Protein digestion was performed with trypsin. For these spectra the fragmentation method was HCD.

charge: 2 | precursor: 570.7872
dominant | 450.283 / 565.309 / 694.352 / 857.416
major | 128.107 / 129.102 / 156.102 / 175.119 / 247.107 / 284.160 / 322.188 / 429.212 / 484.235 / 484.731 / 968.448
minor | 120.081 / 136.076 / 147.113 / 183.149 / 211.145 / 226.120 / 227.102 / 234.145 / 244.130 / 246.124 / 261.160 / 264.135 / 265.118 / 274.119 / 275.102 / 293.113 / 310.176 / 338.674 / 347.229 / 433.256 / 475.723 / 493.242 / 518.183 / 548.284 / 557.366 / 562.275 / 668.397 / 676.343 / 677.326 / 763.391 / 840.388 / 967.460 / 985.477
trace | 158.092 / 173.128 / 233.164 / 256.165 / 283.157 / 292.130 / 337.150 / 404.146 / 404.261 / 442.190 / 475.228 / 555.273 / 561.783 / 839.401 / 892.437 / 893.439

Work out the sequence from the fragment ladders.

Taking the precursor at m/z 570.7872 with its charge of 2+, we get a neutral mass of 1139.560 Da.

y series, C-terminal residue first, counted from water plus a proton (19.018):
y1 175.119: +156.101 = R
y2 322.188: +147.069 = F
y3 450.283: +128.095 = K
y4 565.309: +115.026 = D
y5 694.352: +129.043 = E
y6 857.416: +163.064 = Y
y7 985.477: +128.061 = Q
End of the y ladder to MH+: 155.09 = L/I with the terminal +42.01

The b ions, taken from the N-terminus, build up from a proton (1.007):
b1 156.102: +155.095 = L/I with the terminal +42.01
b2 284.160: +128.058 = Q

Match: (+42.01)-LQYEDKFR, calculated mass 1139.561 Da. The masses do not tell L from I, so that choice is not read from the ladders.

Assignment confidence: confident, 99%
Interpreted peaks:
120.08 immonium F
128.11 a1
136.08 immonium Y
156.10 b1
158.09 y1-NH3
175.12 y1
244.13 int(DK)
256.17 a2
264.14 int(QY-CO)
265.12 int(YE-CO)
275.10 int(YE-H2O)
283.16 y4++
284.16 b2
292.13 int(QY)
293.11 int(YE)
322.19 y2
338.67 y5-H2O++
429.21 y6++
433.26 y3-NH3
450.28 y3
484.24 y7-H2O++
484.73 y7-NH3++
493.24 y7++
548.28 y4-NH3
561.78 precursor-H2O++
562.28 precursor-NH3++
565.31 y4
676.34 y5-H2O
677.33 y5-NH3
694.35 y5
839.40 y6-H2O
840.39 y6-NH3
857.42 y6
967.46 y7-H2O
968.45 y7-NH3
985.48 y7